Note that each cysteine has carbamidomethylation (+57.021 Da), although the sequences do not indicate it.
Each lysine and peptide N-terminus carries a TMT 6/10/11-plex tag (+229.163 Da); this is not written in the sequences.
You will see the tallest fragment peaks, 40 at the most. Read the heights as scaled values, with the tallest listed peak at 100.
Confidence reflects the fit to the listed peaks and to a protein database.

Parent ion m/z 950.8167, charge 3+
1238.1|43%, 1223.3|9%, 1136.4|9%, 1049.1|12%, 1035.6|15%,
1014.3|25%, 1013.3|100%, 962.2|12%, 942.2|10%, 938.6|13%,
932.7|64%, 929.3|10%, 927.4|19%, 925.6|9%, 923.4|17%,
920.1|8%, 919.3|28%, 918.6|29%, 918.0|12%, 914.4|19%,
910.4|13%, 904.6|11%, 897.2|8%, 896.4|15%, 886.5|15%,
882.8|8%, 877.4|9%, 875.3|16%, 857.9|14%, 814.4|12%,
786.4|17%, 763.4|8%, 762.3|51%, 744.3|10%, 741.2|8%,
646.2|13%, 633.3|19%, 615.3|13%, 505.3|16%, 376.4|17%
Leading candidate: SQNSPQAAPTSSLESSSSIEQEK [99%]
Modifications: only the fixed ones | Bond coverage: 9 of 22 | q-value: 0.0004 | Neutral mass: 2849.428 Da | Residues whose order the peaks leave open: S1-S4, P5-A8, P9-E14
What each peak is:
376.4,y(1)
505.3,y(2)
633.3,y(3)
762.3,y(4)
875.3,y(5)
1136.4,y(8)
919.3,y(15)^2+
646.2,b(4)
1013.3,b(8)
814.4,b(14)^2+
857.9,b(15)^2+
1238.1,b(22)^2+
615.3,y(3)-18
744.3,y(4)-18
914.4,a(7)
763.4,y(4) iso1
1014.3,b(8) iso1

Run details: The sample originates from Homo sapiens. The sample: run type: fraction series; material: hiPSC-derived pancreatic endocrine cells and adult pancreatic islets (mixed in TMT pool); extract: basic pH reversed-phase peptide fraction. Proteolytic enzyme: trypsin. The peptide ions were fragmented by CID; the mass spectrometer was Orbitrap Fusion. MS2 resolution: low (0.5 m/z tolerance).